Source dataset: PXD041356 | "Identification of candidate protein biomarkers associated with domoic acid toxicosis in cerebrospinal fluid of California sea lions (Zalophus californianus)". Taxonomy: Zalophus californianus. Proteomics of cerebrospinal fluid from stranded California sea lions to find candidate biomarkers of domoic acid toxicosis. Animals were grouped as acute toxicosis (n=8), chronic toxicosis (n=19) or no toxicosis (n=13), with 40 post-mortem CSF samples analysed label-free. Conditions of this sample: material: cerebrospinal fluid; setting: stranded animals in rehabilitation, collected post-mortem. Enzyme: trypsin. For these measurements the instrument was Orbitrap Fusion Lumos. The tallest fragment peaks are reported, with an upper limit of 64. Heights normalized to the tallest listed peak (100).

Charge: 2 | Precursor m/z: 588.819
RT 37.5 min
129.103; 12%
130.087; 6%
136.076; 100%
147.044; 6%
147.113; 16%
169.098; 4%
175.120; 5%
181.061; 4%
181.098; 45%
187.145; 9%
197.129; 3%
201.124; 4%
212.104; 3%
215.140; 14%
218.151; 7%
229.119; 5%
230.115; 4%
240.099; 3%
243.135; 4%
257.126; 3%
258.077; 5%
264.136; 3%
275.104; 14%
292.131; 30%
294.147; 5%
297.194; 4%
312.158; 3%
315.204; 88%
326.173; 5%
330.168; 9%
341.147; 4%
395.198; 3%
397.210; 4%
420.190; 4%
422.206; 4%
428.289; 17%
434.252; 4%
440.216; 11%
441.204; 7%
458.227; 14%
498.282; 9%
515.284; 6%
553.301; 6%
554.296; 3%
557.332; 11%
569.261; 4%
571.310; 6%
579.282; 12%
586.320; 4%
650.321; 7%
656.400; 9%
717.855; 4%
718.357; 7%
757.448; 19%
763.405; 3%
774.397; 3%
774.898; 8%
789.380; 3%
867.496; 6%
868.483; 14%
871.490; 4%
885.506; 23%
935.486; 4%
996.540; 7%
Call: YQQTVEIPAK 99%
Elemental formula: C53H85N13O17
Calculated mass: 1175.6186 Da
Bonds covered: 8 of 9
Observed mass: 1175.623 Da
Order not fixed by the main ion series: Y1-Q2
Peak identities: {"y(1) +K": 147.113, "y(2) +A": 218.151, "y(3) +P": 315.204, "y(4) +I": 428.289, "y(5) +E": 557.332, "y(6) +V": 656.400, "y(7) +T": 757.448, "y(8) +Q": 885.506, "b(2) +YQ": 292.131, "b(3) +Q": 420.190, "y(1)-H2O": 129.103, "y(1)-NH3": 130.087, "y(2)-NH3": 201.124, "y(3)-H2O": 297.194, "y(8)-H2O": 867.496, "y(8)-NH3": 868.483, "y(8)-H2O(2+)": 434.252, "y(9)-NH3": 996.540, "y(9)-H2O(2+)": 498.282, "b(2)-NH3": 275.104, "a(2)": 264.136, "int(PA)": 169.098, "int(QT-H2O)": 212.104, "int(VE)": 229.119, "int(QT)": 230.115, "int(QQ)": 257.126, "int(TVE-H2O)": 312.158, "int(TVE)": 330.168, "int(QTVE)": 458.227, "Y immonium": 136.076}
Looks chimeric with: EITALAPSTM[Oxidation]K, charge 2, m/z 589.31; its peaks: b(2) 243.135, y(2) 294.147, y(3) 395.198, y(5) 579.282, y(6) 650.321, y(7) 763.405, y(9) 935.486